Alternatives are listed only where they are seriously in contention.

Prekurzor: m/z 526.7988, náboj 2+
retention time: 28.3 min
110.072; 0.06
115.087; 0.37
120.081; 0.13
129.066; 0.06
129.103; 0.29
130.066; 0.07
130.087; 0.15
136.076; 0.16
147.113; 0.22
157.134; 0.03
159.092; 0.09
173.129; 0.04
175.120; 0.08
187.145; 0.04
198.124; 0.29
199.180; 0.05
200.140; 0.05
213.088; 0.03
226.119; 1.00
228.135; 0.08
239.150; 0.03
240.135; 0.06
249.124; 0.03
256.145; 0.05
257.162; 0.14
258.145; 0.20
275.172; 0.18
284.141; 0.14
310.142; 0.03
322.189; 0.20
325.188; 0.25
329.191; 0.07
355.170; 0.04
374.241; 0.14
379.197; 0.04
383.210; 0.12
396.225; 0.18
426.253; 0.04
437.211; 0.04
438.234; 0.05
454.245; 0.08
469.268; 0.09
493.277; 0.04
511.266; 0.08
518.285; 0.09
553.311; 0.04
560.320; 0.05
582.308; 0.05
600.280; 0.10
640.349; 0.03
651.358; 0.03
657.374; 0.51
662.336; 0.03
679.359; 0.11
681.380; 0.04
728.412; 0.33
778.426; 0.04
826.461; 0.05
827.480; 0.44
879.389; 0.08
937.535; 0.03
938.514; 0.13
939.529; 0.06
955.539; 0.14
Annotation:
226.119: b2
657.374: y5
827.480: y7
728.412: y6
129.103: y1-H2O
198.124: a2
325.188: b3
147.113: y1
258.145: y2-NH3
275.172: y2
396.225: b4
130.087: y1-NH3
284.141: internal-PW
374.241: y3
257.162: y2-H2O
955.539: y8
938.514: y8-NH3
383.210: internal-PWV
679.359: b6
518.285: prec-NH3++
159.092: W immonium
228.135: internal-QV
511.266: internal-PWVQ
454.245: internal-VAPW
329.191: y5++
560.320: y4
200.140: internal-QV-CO
256.145: internal-PW-CO
379.197: b4-NH3
778.426: b7
493.277: b5
640.349: y5-NH3
662.336: b6-NH3
Best candidate: PQVAPWVQK
Est. probability: 99%
Close rivals: none in contention
Modified residues: none | Share of listed intensity explained: 73% | Neutral mass: 1051.583 Da | Peptide ends: one end was not made by the enzyme | Residues whose order the peaks leave open: none

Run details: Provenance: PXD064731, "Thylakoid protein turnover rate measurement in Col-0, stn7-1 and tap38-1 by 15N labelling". The sample derives from Arabidopsis thaliana. Thylakoid proteins reduced (TCEP), alkylated (iodoacetamide), trypsin in-solution digest, C18 desalting; nano-LC (Ultimate 3000, PepMap C18) on Orbitrap Exploris 240 with a long acetonitrile gradient; 15N metabolic labelling for turnover. Digestion was done with trypsin. The instrument was Orbitrap Exploris 240, and the fragmentation method was HCD.